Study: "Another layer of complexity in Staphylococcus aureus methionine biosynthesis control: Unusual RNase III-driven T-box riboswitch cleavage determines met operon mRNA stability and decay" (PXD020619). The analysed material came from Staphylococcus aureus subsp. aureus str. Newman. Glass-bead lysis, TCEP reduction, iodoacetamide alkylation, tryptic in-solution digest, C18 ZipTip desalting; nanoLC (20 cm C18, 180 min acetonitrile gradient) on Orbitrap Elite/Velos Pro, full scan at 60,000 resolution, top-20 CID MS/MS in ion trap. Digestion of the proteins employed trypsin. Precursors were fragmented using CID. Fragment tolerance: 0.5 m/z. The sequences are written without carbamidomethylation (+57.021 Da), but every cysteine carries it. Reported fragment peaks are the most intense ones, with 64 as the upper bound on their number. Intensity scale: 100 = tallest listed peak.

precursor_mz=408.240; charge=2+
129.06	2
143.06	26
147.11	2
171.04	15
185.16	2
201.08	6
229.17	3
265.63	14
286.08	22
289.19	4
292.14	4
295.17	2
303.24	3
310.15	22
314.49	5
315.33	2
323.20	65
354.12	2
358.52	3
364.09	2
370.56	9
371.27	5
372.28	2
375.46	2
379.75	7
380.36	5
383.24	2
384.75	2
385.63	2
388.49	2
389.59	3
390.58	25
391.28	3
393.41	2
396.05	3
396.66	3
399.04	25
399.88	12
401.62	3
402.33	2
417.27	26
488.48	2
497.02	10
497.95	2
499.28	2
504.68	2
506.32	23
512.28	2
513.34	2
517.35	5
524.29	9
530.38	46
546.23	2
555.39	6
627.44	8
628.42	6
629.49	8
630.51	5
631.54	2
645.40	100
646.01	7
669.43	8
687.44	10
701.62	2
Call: GIDINRK
Match confidence: 0.98
PTMs: none
Elemental formula: C34H62N12O11
Theoretical neutral mass: 814.4661 Da
Share of listed intensity explained: 54%
Precursor neutral mass: 814.465 Da
Stretches of unproven order: G1-I2
Fragment assignments: [(143.06, "a2"), (147.11, "y1"), (171.04, "b2"), (265.63, "y4(2+)"), (286.08, "b3"), (303.24, "y2"), (323.20, "y5(2+)"), (417.27, "y3"), (530.38, "y4"), (627.44, "y5-H2O"), (645.40, "y5"), (669.43, "b6")]